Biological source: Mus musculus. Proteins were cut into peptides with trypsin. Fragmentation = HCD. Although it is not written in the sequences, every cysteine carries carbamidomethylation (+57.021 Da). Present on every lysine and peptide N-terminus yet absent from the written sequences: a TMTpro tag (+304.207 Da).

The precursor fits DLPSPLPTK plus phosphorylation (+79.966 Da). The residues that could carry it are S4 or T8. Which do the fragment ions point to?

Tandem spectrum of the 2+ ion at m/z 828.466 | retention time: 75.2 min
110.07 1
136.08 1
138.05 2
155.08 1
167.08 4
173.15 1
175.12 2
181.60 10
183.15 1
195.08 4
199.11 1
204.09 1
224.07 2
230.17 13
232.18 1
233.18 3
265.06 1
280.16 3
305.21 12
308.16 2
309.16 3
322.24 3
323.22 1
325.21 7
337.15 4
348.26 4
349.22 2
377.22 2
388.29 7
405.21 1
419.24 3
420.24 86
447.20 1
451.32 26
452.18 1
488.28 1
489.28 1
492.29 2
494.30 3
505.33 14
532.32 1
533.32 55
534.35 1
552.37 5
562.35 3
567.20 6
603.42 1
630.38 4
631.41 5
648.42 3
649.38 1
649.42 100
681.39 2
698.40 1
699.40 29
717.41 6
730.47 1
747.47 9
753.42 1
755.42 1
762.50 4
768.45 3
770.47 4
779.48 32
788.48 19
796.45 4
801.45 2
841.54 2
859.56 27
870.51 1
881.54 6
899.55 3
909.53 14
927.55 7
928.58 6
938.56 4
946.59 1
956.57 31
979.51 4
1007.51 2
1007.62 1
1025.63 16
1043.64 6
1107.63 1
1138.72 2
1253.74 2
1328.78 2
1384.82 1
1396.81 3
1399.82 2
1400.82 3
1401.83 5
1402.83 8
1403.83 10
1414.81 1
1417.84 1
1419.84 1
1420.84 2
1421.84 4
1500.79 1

Placement on S4 fits y2 at 552.37, y3 at 649.42 and y5 at 859.56; placement on T8 does not. The modification sits at S4, so the peptide is DLPS(ph)PLPTK.

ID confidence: 99%
Peak annotations: 451.32 y1; 552.37 y2; 649.42 y3; 762.50 y4; 859.56 y5; 420.24 b1; 533.32 b2; 630.38 b3; 1007.51 b6; 534.35 y2-H2O; 631.41 y3-H2O; 841.54 y5-H2O; 928.58 y6-H3PO4; 1025.63 y7-H3PO4; 1138.72 y8-H3PO4; 699.40 b4-H3PO4; 796.45 b5-H3PO4; 909.53 b6-H3PO4; 1107.63 b8-H3PO4; 505.33 a2; 979.51 a6; 779.48 precursor-H3PO4^2; 199.11 internal PT; 265.06 internal PS(ph); 305.21 tag ion